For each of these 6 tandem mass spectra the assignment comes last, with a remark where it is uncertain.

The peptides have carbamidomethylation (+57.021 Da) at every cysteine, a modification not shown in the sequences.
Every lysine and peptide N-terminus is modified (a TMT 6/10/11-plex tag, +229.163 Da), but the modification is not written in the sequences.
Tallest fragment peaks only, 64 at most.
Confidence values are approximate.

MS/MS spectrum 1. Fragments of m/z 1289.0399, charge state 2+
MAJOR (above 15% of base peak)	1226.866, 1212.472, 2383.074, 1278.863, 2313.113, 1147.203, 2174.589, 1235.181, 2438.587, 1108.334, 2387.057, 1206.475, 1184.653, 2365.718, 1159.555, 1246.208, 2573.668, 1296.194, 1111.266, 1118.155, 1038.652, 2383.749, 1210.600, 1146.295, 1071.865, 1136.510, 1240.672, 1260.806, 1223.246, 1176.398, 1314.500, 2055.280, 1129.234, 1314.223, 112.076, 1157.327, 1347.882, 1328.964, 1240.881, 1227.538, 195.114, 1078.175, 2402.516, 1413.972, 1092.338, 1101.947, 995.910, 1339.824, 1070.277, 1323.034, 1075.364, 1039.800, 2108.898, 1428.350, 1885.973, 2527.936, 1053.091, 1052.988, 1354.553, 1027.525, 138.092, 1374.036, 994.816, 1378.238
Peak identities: 1159.555 is y(8)+
Peptide: DGCSCSCSFQQWYHLPCR
P(correct): 0.60
Other candidates: something else, 0.40
Precursor neutral mass: 2576.065 Da

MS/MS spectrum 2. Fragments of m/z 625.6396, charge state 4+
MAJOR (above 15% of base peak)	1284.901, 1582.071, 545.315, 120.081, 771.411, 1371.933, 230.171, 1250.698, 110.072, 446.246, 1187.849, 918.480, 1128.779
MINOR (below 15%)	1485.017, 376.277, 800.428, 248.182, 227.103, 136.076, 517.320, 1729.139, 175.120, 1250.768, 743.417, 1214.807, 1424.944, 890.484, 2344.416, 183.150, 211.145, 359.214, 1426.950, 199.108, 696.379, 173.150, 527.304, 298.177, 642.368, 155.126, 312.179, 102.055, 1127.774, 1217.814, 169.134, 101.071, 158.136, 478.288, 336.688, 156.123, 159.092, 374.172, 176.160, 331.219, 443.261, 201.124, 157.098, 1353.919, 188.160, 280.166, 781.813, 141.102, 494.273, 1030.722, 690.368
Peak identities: 376.277 is y(1)+ +K; 1187.849 is y(4)+ +PKK; 1284.901 is y(5)+ +P; 1371.933 is y(6)+ +S; 1485.017 is y(7)+ +L; 1582.071 is y(8)+ +P; 1729.139 is y(9)+ +F; 359.214 is b(1)+ +E; 446.246 is b(2)+ +S; 545.315 is b(3)+ +V; 642.368 is b(4)+ +P; 771.411 is b(5)+ +E; 918.480 is b(6)+ +F; 1353.919 is y(6)-H2O+; 527.304 is b(3)-H2O+; 331.219 is a(1)+; 517.320 is a(3)+; 743.417 is a(5)+; 890.484 is a(6)+; 183.150 is int. PL-CO; 199.108 is int. PE-CO; 201.124 is int. LS; 211.145 is int. PL; 227.103 is int. PE; 280.166 is int. PLS-H2O; 298.177 is int. PLS; 374.172 is int. PEF; 102.055 is imm(E); 120.081 is imm(F); 230.171 is whole tag
Peptide: ESVPEFPLSPPKKK
P(correct): 0.99
Share of listed intensity explained: 72%
Cleavages seen: 11 of 13
Precursor neutral mass: 2498.529 Da

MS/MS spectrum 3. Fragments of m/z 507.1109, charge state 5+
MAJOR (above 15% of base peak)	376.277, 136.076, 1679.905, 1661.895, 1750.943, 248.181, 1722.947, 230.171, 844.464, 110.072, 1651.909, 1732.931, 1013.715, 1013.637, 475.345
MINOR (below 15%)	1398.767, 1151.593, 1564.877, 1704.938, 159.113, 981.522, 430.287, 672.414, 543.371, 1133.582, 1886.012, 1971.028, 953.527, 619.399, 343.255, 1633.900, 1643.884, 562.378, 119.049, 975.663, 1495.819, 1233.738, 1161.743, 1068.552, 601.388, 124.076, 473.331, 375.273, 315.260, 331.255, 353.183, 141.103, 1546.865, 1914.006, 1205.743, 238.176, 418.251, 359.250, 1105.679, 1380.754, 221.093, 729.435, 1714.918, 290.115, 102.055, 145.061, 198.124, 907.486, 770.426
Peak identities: 376.277 is y(1)+ +K; 975.663 is y(4)+ +LEK; 1161.743 is y(5)+ +W; 1105.679 is b(6)+; 1233.738 is b(7)+ +Q; 359.250 is y(1)-NH3+; 770.426 is b(9)-NH3++; 1205.743 is a(7)+; 102.055 is imm(E); 110.072 is imm(H); 136.076 is imm(Y); 230.171 is whole tag
Peptide: GLYKQGQHWLEKK
P(correct): 0.90
Share of listed intensity explained: 33%
Cleavages seen: 5 of 12
Precursor neutral mass: 2530.518 Da

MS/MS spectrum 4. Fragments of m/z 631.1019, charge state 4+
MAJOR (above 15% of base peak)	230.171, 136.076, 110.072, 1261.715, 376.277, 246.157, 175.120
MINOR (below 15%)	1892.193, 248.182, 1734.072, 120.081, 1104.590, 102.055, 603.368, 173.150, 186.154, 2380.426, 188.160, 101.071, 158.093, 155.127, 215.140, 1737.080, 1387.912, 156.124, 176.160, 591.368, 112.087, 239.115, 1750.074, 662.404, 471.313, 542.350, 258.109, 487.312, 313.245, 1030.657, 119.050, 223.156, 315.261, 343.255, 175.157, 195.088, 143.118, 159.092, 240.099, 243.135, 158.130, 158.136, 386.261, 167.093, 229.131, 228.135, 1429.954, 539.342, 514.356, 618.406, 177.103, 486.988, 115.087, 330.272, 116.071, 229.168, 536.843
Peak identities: 175.120 is y(1)+ +R; 246.157 is y(2)+ +A; 343.255 is b(1)+ +I; 471.313 is b(2)+ +Q; 542.350 is b(3)+ +A; 1030.657 is b(5)+ +MK; 158.093 is y(1)-NH3+; 229.131 is y(2)-NH3+; 315.261 is a(1)+; 514.356 is a(3)+; 101.071 is imm(Q); 102.055 is imm(E); 112.087 is imm(R-NH3); 159.092 is imm(W); 230.171 is whole tag
Peptide: IQAMKPMTKEEWDAR
P(correct): 0.90
Share of listed intensity explained: 37%
Cleavages seen: 6 of 14
Precursor neutral mass: 2520.378 Da

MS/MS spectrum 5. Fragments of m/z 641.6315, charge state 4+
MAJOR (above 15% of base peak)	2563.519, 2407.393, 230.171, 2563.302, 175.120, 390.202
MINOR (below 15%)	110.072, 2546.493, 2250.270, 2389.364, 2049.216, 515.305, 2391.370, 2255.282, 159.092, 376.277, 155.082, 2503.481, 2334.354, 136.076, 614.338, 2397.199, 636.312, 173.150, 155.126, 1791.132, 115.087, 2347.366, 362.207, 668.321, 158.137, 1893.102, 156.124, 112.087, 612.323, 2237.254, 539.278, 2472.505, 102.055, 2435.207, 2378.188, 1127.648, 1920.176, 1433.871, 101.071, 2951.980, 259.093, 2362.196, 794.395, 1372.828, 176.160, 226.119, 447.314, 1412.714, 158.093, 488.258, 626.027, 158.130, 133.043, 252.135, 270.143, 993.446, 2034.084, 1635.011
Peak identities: 175.120 is y(1)+ +R; 1433.871 is y(8)+; 1791.132 is y(9)+ +K; 1920.176 is y(10)+ +E; 2049.216 is y(11)+ +E; 515.305 is b(3)+ +VAD; 158.093 is y(1)-NH3+; 2563.519 is p+; 102.055 is imm(E); 112.087 is imm(R-NH3); 133.043 is imm(C(cam)); 230.171 is whole tag
Peptide: VADEEKPKKSSLCR
P(correct): 0.90
Share of listed intensity explained: 37%
Cleavages seen: 5 of 13
Precursor neutral mass: 2562.497 Da

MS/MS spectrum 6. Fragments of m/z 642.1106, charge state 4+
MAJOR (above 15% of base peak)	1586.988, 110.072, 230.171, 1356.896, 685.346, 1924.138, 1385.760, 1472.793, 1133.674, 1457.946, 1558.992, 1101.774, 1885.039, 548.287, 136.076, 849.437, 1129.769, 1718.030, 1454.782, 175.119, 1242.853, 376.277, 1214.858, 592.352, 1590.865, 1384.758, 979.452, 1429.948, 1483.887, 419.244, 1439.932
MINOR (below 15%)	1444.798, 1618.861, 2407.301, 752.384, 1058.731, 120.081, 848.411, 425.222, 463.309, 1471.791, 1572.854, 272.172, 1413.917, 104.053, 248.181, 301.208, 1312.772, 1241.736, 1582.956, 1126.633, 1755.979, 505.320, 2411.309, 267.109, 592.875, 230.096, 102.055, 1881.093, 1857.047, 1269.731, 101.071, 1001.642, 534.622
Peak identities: 175.119 is y(1)+ +R; 419.244 is y(3)+ +IM; 548.287 is y(4)+ +E; 685.346 is y(5)+ +H; 848.411 is y(6)+ +Y; 979.452 is y(7)+ +M; 1058.731 is b(3)+ +KKN; 1129.769 is b(4)+ +A; 1242.853 is b(5)+ +I; 1356.896 is b(6)+ +N; 1457.946 is b(7)+ +T; 1586.988 is b(8)+ +E; 1718.030 is b(9)+ +M; 1881.093 is b(10)+ +Y; 1439.932 is b(7)-H2O+; 1101.774 is a(4)+; 1214.858 is a(5)+; 1429.948 is a(7)+; 1558.992 is a(8)+; 267.109 is int. HE; 102.055 is imm(E); 104.053 is imm(M); 110.072 is imm(H); 136.076 is imm(Y); 230.171 is whole tag
Peptide: KKNAINTEMYHEIMR
P(correct): 0.99
Share of listed intensity explained: 56%
Cleavages seen: 11 of 14
Precursor neutral mass: 2564.413 Da

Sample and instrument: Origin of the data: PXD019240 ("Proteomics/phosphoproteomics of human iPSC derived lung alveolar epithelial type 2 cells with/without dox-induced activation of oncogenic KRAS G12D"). The sample derives from Homo sapiens. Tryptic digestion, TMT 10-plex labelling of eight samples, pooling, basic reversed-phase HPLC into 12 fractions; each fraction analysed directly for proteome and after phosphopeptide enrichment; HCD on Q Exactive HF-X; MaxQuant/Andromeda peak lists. Cleavage enzyme: trypsin. Instrument of acquisition: Q Exactive HF-X. The software merged each recognised isotope cluster into one peak at charge 1.